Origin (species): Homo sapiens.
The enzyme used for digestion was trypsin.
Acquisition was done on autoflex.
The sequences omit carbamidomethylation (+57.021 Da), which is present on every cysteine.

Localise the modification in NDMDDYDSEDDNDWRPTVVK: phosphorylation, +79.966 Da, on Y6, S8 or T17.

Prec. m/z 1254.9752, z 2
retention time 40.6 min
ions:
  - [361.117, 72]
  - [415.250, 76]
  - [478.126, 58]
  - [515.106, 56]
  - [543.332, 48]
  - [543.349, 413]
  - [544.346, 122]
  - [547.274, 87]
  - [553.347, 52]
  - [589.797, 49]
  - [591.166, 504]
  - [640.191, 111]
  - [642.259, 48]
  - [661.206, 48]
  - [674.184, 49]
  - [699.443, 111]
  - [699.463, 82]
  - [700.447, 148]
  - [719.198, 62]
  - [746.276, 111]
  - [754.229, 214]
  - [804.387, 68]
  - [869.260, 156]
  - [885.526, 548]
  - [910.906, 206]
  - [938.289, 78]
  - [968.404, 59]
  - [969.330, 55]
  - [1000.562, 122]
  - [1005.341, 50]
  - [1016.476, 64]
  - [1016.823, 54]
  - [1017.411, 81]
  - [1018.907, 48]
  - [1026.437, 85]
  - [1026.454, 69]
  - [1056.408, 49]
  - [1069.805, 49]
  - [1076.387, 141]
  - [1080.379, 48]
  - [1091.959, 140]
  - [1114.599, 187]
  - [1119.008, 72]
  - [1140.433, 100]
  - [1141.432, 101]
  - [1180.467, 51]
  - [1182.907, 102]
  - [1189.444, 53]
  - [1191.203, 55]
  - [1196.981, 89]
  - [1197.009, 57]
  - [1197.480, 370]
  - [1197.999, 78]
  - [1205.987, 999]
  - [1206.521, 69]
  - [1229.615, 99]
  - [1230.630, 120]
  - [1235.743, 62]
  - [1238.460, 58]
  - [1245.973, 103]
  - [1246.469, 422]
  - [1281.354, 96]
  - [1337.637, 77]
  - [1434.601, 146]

What is seen for b6+ at 754.229 and b7+ at 869.260 fits S8 and does not fit Y6. y5+ at 543.349, y7+ at 885.526 and y9+ at 1114.599 will fit S8 but will not fit T17. Position of the modification: S8. Written out: NDMDDYDS(+79.97)EDDNDWRPTVVK.

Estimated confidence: confident
Matched peaks: [(361.117, "b3+"), (543.349, "y5+"), (591.166, "b5+"), (699.443, "y6+"), (754.229, "b6+"), (869.260, "b7+"), (885.526, "y7+"), (910.906, "y15-H3PO4++"), (938.289, "b8-H3PO4+"), (968.404, "y16-H3PO4++"), (1000.562, "y8+"), (1017.411, "y16++"), (1114.599, "y9+"), (1140.433, "y18++"), (1189.444, "y19-NH3++"), (1205.987, "parent-H3PO4++"), (1229.615, "y10+"), (1245.973, "parent-H2O++"), (1246.469, "parent-NH3++")]